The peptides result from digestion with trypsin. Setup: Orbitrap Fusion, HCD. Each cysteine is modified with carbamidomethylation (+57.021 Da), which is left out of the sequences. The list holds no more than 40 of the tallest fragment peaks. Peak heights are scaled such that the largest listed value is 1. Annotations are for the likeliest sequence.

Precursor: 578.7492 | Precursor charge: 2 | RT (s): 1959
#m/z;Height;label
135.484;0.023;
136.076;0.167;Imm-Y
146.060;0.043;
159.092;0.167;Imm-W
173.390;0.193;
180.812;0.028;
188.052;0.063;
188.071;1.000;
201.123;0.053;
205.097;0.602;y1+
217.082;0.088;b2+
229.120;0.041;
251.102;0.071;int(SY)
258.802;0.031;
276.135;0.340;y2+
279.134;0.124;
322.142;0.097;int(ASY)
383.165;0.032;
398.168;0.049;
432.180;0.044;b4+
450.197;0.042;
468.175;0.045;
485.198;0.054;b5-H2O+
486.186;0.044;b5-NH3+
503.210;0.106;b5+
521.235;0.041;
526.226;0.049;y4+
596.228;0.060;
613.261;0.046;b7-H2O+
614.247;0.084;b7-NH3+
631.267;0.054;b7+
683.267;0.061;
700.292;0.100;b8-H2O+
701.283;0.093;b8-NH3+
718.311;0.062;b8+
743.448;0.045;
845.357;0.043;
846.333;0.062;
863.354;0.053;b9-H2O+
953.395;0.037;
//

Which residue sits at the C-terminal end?
Tryptophan, written W.

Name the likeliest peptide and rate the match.
1. SETNAGASYAW (0.99)

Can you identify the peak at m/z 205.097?
m/z: 205.097 | Ion: y1+ | Description: the last residue (W), charge 1+